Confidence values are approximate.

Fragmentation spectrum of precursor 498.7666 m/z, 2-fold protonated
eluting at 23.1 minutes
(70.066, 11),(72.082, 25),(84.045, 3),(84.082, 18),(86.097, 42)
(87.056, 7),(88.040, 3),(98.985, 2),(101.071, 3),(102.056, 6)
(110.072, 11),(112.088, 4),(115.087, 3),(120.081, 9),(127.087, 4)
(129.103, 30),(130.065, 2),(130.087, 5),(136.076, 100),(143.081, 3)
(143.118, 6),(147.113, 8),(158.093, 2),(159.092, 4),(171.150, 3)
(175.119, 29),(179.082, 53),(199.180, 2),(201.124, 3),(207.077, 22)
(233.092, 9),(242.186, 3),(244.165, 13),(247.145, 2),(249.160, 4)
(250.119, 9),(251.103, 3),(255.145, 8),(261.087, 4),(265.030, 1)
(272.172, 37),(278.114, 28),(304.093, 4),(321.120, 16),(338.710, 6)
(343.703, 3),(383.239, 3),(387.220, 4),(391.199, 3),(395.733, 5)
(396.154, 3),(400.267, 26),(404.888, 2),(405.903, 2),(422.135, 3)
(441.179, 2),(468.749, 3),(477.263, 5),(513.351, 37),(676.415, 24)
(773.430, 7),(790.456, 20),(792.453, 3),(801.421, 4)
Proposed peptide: [Carbamyl]-YNYLKPR [0.99]
PTMs: carbamylation on the N-terminus; Matched intensity: 73%; Bond coverage: 6 of 6; Protein: ATP synthase F(0) complex subunit e, mitochondrial (ATP5ME, P56385)
Marked peaks:
- 175.119: y1
- 272.172: y2
- 400.267: y3
- 513.351: y4
- 676.415: y5
- 338.710: y5(2+)
- 790.456: y6
- 395.733: y6(2+)
- 207.077: b1
- 321.120: b2
- 158.093: y1-17
- 255.145: y2-17
- 383.239: y3-17
- 773.430: y6-17
- 387.220: y6-17(2+)
- 304.093: b2-17
- 179.082: a1
- 242.186: internal LK
- 250.119: internal NY-28
- 278.114: internal NY
- 391.199: internal NYL
- 70.066: P immonium
- 84.082: K-17 immonium
- 86.097: L/I immonium
- 87.056: N immonium
- 112.088: R-17 immonium
- 136.076: Y immonium

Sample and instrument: Sample origin: Homo sapiens. Experimental condition: material: lung tissue; clinical group: lung squamous cell carcinoma tumor; method: label-free LC-MS/MS, Q Exactive, basic reversed-phase fractionation; fraction: bRPLC fraction 03. The proteins were cleaved with trypsin. Fragmentation = HCD.